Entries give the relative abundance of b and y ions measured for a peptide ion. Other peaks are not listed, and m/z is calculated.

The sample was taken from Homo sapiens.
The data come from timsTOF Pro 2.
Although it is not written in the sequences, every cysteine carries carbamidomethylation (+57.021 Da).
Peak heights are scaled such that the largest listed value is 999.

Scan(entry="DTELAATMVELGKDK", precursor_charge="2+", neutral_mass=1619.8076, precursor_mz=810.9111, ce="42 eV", mzs=[262.1397,346.1245,390.2347,447.2562,459.2086,530.2457,601.2828,689.3828,702.3304,788.4512,833.3710,919.4918,932.4393,1020.5394,1091.5765,1162.6136,1275.6978], intensities=[580,655,376,730,403,999,671,451,612,553,671,537,462,655,462,634,569], assignment=["y2","b3","y3","y4","b4","b5","b6","y6","b7","y7","b8","y8","b9","y9","y10","y11","y12"])

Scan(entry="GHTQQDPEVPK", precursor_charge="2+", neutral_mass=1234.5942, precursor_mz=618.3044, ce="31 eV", mzs=[244.1656,296.1353,343.2340,424.1939,569.3293,667.2794,684.3563,812.4149,893.3748,940.4734,992.4432,1041.5211], intensities=[976,818,743,789,601,465,261,301,528,999,573,460], assignment=["y2","b3","y3","b4","y5","b6","y6","y7","b8","y8","b9","y9"])

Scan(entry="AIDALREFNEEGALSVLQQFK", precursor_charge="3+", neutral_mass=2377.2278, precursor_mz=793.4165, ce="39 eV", mzs=[294.1812,371.1925,422.2398,425.2451,458.7480,481.7871,550.2984,580.2908,640.3777,644.8120,663.3824,673.3228,708.8413,762.4509,769.4203,808.8994,849.4829,916.4887,962.5670,1030.5316,1033.6040,1043.0342,1090.6255,1097.5605,1159.5742,1219.6681,1288.6168,1345.6383,1416.6754], intensities=[227,453,554,558,940,705,235,642,839,663,420,562,546,369,420,588,999,294,357,50,395,432,176,462,403,491,269,155,378], assignment=["y2","b4","y3","y7²⁺","b8²⁺","y8²⁺","y4","b10²⁺","b6","b11²⁺","y5","b12²⁺","b13²⁺","y6","b7","b15²⁺","y7","b8","y8","b9","y9","b19²⁺","y10","y19²⁺","b10","y11","b11","b12","b13"])

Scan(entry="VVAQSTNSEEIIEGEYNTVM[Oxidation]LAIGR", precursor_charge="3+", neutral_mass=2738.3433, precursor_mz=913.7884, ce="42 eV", mzs=[270.1812,345.2245,398.2398,670.3373,676.3810,775.4495,787.3945,876.4971,916.4371,990.5401,1153.6034,1158.5637,1271.6478,1339.6675,1586.7544], intensities=[999,961,525,974,911,373,721,588,70,506,518,291,462,493,626], assignment=["b3","y3","b4","y12²⁺","y6","y7","b8","y8","b9","y9","y10","b11","b12","y12","b15"])

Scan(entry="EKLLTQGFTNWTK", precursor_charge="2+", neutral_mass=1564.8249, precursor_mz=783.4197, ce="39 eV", mzs=[371.2289,484.3130,548.2827,585.3607,796.3988,981.4789,1082.5265,1195.6106,1419.7267], intensities=[952,999,480,959,802,763,440,826,959], assignment=["b3","b4","y4","b5","y6","y8","y9","y10","b12"])

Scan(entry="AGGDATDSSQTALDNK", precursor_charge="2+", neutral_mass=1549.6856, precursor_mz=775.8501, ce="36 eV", mzs=[261.1557,301.1143,376.1827,473.1991,588.2260,762.2900,789.4101,876.4421,963.4742,1078.5011,1179.5488,1250.5859,1404.5874], intensities=[999,492,663,635,878,492,949,749,635,414,585,307,64], assignment=["y2","b4","y3","b6","b7","b9","y7","y8","y9","y10","y11","y12","b15"])

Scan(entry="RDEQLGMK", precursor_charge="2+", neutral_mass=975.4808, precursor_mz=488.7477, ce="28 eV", mzs=[335.1747,448.2588,529.2365,576.3174,642.3206,699.3420,705.3600,820.3869,830.3825], intensities=[763,564,999,546,402,814,629,236,726], assignment=["y3","y4","b4","y5","b5","b6","y6","y7","b7"])

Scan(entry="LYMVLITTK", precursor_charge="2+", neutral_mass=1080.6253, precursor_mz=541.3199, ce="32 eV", mzs=[277.1547,349.2082,408.1952,462.2922,507.2636,575.3763,620.3477,674.4447,805.4852,968.5485], intensities=[501,537,434,655,296,617,488,537,999,636], assignment=["b2","y3","b3","y4","b4","y5","b5","y6","y7","y8"])

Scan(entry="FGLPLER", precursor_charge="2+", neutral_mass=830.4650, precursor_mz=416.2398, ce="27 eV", mzs=[318.1812,417.2456,514.2984,627.3824,684.4039], intensities=[351,493,999,413,268], assignment=["b3","y3","y4","y5","y6"])

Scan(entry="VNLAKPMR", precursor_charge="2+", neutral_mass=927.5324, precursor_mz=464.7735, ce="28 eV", mzs=[398.2398,403.2122,531.3072,602.3443,715.4283,829.4713], intensities=[544,999,845,627,538,272], assignment=["b4","y3","y4","y5","y6","y7"])

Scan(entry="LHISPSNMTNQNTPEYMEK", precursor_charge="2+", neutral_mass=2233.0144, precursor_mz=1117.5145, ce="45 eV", mzs=[364.2343,407.1959,796.3546,880.4346,1095.5251,1223.5837], intensities=[976,697,596,999,627,596], assignment=["b3","y3","y6","b8","b10","b11"])

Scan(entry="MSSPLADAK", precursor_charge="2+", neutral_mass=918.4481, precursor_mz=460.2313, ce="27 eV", mzs=[333.1768,404.2140,517.2980,614.3508,701.3828,788.4149], intensities=[692,656,603,360,225,999], assignment=["y3","y4","y5","y6","y7","y8"])

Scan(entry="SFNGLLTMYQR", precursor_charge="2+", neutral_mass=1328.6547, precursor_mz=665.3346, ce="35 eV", mzs=[349.1506,406.1721,466.2408,519.2562,597.2814,632.3402,698.3290,733.3879,811.4131,924.4971,981.5186,1095.5615], intensities=[900,772,450,321,346,599,999,302,554,564,297,826], assignment=["b3","b4","y3","b5","y4","b6","y5","b7","y6","y7","y8","y9"])